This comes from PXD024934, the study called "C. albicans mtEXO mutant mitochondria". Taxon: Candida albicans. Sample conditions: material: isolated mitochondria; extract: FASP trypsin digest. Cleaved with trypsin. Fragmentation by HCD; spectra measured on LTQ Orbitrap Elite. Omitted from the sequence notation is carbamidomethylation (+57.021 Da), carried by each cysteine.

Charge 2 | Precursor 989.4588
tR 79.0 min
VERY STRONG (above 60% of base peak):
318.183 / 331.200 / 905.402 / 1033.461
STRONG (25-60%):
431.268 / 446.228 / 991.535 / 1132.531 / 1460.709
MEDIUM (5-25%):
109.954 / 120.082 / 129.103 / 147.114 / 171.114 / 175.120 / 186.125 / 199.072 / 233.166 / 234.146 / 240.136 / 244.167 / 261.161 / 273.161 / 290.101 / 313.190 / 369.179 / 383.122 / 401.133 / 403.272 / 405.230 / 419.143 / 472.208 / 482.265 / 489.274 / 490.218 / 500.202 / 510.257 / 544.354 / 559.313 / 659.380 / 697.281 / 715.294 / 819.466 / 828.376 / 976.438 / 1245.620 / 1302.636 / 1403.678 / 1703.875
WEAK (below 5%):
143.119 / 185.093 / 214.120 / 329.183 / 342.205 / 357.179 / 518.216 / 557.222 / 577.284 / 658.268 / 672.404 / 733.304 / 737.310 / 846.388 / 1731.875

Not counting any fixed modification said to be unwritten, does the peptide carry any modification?
None.

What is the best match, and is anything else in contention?
ESSDVGTGLVGAPACGDVMR
P(correct): 99%

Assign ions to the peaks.
y_10 1033.461
y_8 905.402
y_11 1132.531
y_15 1460.709
y_13 1302.636
b_4-H2O 401.133
y_3 405.230
y_9 976.438
b_4 419.143
y_1 175.120
y_12 1245.620
b_5-H2O 500.202
y_14 1403.678
a_5 490.218
b_8-H2O 715.294
b_9-H2O 828.376
internal-SSD 290.101
b_2-H2O 199.072
internal-APA 240.136
b_9 846.388
b_7-H2O 658.268
y_6 737.310
b_5 518.216
internal-GTGL 329.183
b_8 733.304
y_5 577.284
b_6-H2O 557.222

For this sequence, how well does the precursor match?
We calculate m/z 989.4539, so the error is +5.0 ppm.

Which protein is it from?
Iron-sulfur cluster assembly protein (ISU1, Q5AGZ0), residues 56 to 75.

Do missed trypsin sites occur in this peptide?
Zero.